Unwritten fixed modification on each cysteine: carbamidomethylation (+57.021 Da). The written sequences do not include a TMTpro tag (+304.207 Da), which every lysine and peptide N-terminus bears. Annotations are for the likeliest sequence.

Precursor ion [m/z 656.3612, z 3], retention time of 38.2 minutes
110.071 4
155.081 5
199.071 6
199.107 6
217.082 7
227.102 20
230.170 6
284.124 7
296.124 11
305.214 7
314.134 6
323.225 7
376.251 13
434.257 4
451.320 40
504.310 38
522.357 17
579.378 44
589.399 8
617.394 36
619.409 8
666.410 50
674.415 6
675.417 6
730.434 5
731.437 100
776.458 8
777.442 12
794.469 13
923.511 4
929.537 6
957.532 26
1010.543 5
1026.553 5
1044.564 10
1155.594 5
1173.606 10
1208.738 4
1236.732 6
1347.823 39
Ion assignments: 451.320 y1 +K; 522.357 y2 +A; 579.378 y3 +G; 666.410 y4 +S; 794.469 y5 +Q; 923.511 y6 +E; 1010.543 y7 +S; 376.251 b1 +A; 504.310 b2 +Q; 617.394 b3 +I; 674.415 b4 +G; 731.437 b5 +G; 957.532 b7 +PE; 1044.564 b8 +S; 1173.606 b9 +E; 776.458 y5-H2O; 777.442 y5-NH3; 1026.553 b8-H2O; 1155.594 b9-H2O; 589.399 a3; 929.537 a7; 155.081 internal-GP; 199.071 internal-ES-H2O; 199.107 internal-PE-CO; 217.082 internal-ES; 227.102 internal-PE; 284.124 internal-GPE; 296.124 internal-PES-H2O; 314.134 internal-PES; 305.214 whole tag
Match: AQIGGPESEQSGAK (confident, 99%)
PTMs: only the fixed ones | Molecular formula: C71[13C]14H141N19[15N]4O29 | Monoisotopic mass: 1966.0617 Da | Precursor error: +0.1 ppm | Explained intensity: 86% | Bond coverage: 12 of 13 | Taxon: Rattus norvegicus | Precursor neutral mass: 1966.062 Da | Order not fixed by the main ion series: P6-E7

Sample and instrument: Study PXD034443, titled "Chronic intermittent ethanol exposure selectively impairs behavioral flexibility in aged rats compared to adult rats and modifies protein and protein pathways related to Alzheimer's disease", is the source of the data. This sample is of Rattus norvegicus origin. Experimental condition: material: hippocampus; time: aged (70 weeks old at start); tmt mix: ethanol gavage and water gavage rats; fraction: 20. Proteins were digested with trypsin. MS used: Q Exactive HF.